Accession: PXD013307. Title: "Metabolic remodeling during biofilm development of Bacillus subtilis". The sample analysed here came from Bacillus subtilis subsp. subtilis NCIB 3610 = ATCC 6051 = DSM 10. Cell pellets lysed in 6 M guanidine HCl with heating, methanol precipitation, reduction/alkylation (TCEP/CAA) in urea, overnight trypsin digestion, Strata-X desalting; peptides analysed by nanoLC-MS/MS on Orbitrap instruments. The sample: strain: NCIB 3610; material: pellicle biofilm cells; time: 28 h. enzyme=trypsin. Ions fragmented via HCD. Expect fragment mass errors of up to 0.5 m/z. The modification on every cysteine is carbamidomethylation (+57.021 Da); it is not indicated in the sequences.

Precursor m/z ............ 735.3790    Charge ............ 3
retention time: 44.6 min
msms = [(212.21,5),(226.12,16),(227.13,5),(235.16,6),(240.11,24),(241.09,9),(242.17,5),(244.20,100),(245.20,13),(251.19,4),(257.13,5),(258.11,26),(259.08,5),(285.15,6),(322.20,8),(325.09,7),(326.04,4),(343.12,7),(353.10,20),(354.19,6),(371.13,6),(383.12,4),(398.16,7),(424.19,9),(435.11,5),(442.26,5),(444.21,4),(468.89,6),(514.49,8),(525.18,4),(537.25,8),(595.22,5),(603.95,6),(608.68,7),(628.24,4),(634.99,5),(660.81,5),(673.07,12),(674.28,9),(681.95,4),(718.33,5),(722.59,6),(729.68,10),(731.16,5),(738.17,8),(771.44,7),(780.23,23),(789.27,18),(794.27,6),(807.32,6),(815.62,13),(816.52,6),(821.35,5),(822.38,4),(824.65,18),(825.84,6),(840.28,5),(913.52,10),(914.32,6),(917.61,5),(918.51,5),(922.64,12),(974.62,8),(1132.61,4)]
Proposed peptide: EQLALHFPHCEVDALTVPK
Chance of being right: 99%
Could also be: n/a
Calculated monoisotopic mass: 2203.1096 Da
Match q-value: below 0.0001
Species: Bacillus subtilis
Precursor neutral mass: 2203.115 Da
Order not fixed by the main ion series: E1-Q2, L5-P8, H9-E11, V12-D13, T16-V17, P18-K19
Identified fragments: 244.20 -> y2 +PK, 444.21 -> y4 +TV, 634.99 -> y11++, 917.61 -> y16++, 258.11 -> b2 +EQ, 371.13 -> b3 +L, 442.26 -> b4 +A, 681.95 -> b11++, 789.27 -> b13++ +VD, 824.65 -> b14++ +A, 226.12 -> y2-H2O, 240.11 -> b2-H2O, 353.10 -> b3-H2O, 424.19 -> b4-H2O, 821.35 -> b7-H2O, 918.51 -> b8-H2O, 673.07 -> b11-H2O++, 815.62 -> b14-H2O++, 922.64 -> b16-H2O++, 537.25 -> b9++ or b5-H2O, 780.23 -> b13-H2O++ or b13-NH3++, 729.68 -> precursor-H2O+++